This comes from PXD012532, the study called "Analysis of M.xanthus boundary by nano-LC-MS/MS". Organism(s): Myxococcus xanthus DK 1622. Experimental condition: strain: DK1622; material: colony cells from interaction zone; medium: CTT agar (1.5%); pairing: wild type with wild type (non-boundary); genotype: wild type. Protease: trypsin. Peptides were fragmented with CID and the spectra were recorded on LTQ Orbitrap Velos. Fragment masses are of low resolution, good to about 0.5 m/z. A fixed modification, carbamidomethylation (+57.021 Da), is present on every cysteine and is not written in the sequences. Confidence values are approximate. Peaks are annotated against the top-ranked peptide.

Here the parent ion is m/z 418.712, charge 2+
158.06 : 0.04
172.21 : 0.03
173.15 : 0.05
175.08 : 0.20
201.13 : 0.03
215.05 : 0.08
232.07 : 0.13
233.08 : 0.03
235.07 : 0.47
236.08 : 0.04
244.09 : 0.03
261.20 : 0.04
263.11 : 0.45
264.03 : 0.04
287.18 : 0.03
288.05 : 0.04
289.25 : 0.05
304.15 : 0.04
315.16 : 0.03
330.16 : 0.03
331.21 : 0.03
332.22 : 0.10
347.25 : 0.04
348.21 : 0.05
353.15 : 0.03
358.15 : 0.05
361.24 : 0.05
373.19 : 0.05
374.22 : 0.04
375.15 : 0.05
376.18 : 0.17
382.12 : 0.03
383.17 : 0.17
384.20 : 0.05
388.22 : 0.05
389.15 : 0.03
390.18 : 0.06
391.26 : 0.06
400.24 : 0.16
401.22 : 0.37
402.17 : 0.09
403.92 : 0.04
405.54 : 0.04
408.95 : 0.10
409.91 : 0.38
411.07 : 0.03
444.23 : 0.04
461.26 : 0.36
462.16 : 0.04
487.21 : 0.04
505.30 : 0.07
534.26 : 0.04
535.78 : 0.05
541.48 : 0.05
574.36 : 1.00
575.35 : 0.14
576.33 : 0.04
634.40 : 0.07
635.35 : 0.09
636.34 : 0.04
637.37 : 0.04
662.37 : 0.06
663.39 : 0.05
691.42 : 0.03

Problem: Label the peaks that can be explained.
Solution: 235.07 = a2; 261.20 = y2; 263.11 = b2; 315.16 = y3-NH3; 332.22 = y3; 348.21 = a3; 358.15 = b3-H2O; 376.18 = b3; 409.91 = parent-H2O^2; 444.23 = y4-NH3; 461.26 = y4; 462.16 = y4 isotope; 487.21 = b4-H2O; 505.30 = b4; 574.36 = y5; 575.35 = y5 isotope

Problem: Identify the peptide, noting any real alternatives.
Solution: DFLEANK
Assignment confidence: 0.98

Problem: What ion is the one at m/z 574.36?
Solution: The ion y5 accounts for m/z 574.36: the last 5 residues (LEANK), charge 1+.